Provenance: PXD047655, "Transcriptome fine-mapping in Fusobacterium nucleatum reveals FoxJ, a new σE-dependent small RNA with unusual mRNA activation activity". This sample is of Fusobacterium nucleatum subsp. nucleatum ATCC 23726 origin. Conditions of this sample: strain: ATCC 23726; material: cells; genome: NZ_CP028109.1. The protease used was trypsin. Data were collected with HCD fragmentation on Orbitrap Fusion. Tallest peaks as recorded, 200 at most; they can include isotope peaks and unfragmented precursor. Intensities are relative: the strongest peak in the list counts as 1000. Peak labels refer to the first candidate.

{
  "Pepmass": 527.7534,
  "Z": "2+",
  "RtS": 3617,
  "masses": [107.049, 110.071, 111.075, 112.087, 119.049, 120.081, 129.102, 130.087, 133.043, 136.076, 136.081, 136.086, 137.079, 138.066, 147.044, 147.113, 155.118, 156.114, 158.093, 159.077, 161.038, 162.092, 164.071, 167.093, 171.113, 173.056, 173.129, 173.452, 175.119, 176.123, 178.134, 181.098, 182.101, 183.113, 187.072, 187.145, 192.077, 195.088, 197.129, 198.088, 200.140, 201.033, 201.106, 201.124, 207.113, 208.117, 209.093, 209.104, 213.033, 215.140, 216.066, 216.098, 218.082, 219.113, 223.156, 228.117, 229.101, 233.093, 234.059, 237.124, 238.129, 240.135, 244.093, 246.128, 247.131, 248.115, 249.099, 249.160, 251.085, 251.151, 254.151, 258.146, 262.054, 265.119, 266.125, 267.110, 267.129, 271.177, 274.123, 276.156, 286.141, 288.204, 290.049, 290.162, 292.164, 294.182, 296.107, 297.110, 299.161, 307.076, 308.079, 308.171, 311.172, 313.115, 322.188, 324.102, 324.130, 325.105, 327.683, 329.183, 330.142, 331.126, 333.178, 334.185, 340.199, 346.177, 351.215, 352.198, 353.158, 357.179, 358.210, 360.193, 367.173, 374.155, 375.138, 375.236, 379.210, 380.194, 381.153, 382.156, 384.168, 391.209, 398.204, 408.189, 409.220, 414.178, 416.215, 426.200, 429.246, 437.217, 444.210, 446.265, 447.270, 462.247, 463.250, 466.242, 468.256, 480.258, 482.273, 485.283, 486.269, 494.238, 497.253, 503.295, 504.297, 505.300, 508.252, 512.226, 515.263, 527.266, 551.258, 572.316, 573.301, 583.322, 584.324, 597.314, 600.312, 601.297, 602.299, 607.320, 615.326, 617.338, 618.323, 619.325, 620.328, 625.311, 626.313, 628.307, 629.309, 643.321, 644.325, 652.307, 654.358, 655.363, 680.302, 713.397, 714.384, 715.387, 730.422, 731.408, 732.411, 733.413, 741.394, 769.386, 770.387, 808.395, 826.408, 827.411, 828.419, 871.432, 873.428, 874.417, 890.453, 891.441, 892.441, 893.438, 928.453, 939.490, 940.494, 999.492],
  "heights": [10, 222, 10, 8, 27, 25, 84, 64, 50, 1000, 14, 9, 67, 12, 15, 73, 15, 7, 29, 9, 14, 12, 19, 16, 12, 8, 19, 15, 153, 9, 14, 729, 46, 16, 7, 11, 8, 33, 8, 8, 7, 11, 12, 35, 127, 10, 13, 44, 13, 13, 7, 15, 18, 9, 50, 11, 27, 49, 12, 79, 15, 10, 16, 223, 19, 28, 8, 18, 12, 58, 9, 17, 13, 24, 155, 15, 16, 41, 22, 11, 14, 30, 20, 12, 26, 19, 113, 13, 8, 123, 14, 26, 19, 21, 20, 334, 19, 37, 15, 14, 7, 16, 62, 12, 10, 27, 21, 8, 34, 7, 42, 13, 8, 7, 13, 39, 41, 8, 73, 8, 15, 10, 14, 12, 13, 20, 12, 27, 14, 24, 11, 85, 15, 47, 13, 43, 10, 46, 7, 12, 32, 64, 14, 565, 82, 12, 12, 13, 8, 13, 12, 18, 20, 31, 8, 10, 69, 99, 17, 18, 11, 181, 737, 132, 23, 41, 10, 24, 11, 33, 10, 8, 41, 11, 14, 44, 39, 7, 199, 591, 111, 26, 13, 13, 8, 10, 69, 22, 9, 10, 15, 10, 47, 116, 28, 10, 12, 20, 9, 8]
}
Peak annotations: {"175.119": "y1 +R", "288.204": "y2 +L", "375.236": "y3 +S", "503.295": "y5 +GA", "618.323": "y6 +N[+0.9840]", "731.408": "y7 +I", "891.441": "y8 +C[+57.0215]", "324.102": "b2 +YC[+57.0215]", "158.093": "y1-NH3", "271.177": "y2-NH3", "358.210": "y3-NH3", "429.246": "y4-NH3", "485.283": "y5-H2O", "486.269": "y5-NH3", "600.312": "y6-H2O", "601.297": "y6-NH3", "713.397": "y7-H2O", "714.384": "y7-NH3", "873.428": "y8-H2O", "874.417": "y8-NH3", "437.217": "y8-H2O²⁺", "296.107": "a2", "159.077": "internal-AS", "173.056": "internal-N[+0.9840]G", "173.129": "internal-SL-CO", "183.113": "internal-SL-H2O", "198.088": "internal-GAS-H2O", "201.124": "internal-SL", "216.098": "internal-GAS", "244.093": "internal-N[+0.9840]GA", "246.128": "internal-C[+57.0215]I-CO", "274.123": "internal-C[+57.0215]I", "286.141": "internal-IN[+0.9840]G", "329.183": "internal-GASL", "331.126": "internal-N[+0.9840]GAS", "357.179": "internal-IN[+0.9840]GA", "112.087": "imm. R-NH3", "133.043": "imm. C(cam)", "136.076": "imm. Y", "137.079": "imm. Y iso1", "176.123": "y1 iso1", "247.131": "internal-C[+57.0215]I-CO iso1", "297.110": "a2 iso1", "325.105": "b2 iso1", "504.297": "y5 iso1", "505.300": "y5 iso2", "602.299": "y6-NH3 iso1", "619.325": "y6 iso1", "620.328": "y6 iso2", "715.387": "y7-NH3 iso1", "732.411": "y7 iso1", "733.413": "y7 iso2", "892.441": "y8 iso1", "893.438": "y8 iso2"}
Candidate: YC[+57.0215]IN[+0.9840]GASLR 99%
Modifications: carbamidomethylation on C2 and deamidation on N4
Calculated mass: 1053.4913 Da
Explained intensity: 53%
Cleavages seen: 7 of 8
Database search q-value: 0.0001
From protein: Multifunctional fusion protein (msrB, D5RDT2)
Position in protein: 466-474
Species: Fusobacterium nucleatum